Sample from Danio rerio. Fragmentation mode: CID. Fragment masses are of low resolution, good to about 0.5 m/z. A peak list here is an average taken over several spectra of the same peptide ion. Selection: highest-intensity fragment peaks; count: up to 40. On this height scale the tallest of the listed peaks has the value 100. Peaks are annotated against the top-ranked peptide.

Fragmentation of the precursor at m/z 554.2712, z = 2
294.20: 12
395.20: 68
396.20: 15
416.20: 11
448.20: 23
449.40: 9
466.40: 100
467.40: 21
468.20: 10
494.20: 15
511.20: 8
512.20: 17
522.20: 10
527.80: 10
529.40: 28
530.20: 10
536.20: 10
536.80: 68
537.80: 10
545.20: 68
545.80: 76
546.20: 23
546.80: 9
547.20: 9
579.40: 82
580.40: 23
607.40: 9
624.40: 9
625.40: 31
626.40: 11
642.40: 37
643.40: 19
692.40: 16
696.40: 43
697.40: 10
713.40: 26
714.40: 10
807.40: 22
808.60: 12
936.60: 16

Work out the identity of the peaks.
m/z 294.20: y_2 +M[Oxidation]K
m/z 395.20: y_3 +T
m/z 466.40: y_4 +A
m/z 579.40: y_5 +L
m/z 692.40: y_6 +L
m/z 807.40: y_7 +D
m/z 936.60: y_8 +E
m/z 416.20: b_4
m/z 529.40: b_5 +L
m/z 642.40: b_6 +L
m/z 713.40: b_7 +A
m/z 448.20: y_4-H2O
m/z 511.20: b_5-H2O
m/z 512.20: b_5-NH3
m/z 624.40: b_6-H2O
m/z 696.40: b_7-NH3
m/z 545.20: p-H2O++
m/z 396.20: y_3 M+1
m/z 449.40: y_4-H2O M+1
m/z 467.40: y_4 M+1
m/z 580.40: y_5 M+1
m/z 643.40: b_6 M+1
m/z 697.40: b_7-NH3 M+1
m/z 714.40: b_7 M+1
m/z 808.60: y_7 M+1

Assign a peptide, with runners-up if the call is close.
GNEDLLATM[Oxidation]K, 99%

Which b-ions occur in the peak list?
b4, b5, b6 and b7.